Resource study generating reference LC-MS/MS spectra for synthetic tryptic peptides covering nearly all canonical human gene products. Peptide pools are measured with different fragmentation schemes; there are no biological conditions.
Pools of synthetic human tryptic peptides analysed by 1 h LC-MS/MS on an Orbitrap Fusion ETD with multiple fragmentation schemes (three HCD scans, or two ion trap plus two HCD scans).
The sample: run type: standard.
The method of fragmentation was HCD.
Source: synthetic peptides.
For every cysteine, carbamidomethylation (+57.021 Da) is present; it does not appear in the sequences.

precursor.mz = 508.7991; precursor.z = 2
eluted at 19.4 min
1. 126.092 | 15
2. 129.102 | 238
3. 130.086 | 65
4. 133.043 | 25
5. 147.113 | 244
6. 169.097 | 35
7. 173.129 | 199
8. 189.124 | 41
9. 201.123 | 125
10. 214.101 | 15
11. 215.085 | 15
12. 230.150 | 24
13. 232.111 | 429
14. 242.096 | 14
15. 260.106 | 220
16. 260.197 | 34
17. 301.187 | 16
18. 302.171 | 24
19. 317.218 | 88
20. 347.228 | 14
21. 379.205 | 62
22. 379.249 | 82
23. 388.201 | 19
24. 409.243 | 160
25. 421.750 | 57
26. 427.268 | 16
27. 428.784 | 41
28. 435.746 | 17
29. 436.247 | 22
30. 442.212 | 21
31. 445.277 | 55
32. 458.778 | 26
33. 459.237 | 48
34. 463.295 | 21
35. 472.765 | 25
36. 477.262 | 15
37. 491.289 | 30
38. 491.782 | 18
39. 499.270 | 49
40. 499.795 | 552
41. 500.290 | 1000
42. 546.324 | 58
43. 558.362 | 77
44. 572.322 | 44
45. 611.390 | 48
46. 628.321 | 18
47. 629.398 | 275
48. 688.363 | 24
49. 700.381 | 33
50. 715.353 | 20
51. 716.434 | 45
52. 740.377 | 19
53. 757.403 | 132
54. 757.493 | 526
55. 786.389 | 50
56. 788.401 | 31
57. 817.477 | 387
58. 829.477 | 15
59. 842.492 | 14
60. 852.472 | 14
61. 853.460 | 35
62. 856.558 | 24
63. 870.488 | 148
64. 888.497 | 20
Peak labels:
y1 147.113
y2 260.197
y3 317.218
y4 445.277
y5 558.362
y6 629.398
y7 757.493
y7 2+ 379.249
y8 856.558
y8 2+ 428.784
b2 260.106
b3 388.201
b4 459.237
b5 572.322
b6 700.381
b7 757.403
b7 2+ 379.205
b8 870.488
b8 2+ 435.746
y1-H2O 129.102
y1-NH3 130.086
y4-H2O 427.268
b2-H2O 242.096
b4-NH3 442.212
b7-NH3 740.377
b8-H2O 852.472
b8-NH3 853.460
a1 133.043
a2 232.111
a8 842.492
precursor-H2O 2+ 499.795
precursor-NH3 2+ 500.290
Best candidate: CVKAIQGIK, probability 99%
Mods: only the fixed ones | Elemental formula: C44H81N13O12S | Calculated mass: 1015.5848 Da | Share of listed intensity explained: 73% | Backbone bonds with an ion: 8 of 8 | Measured neutral mass: 1015.584 Da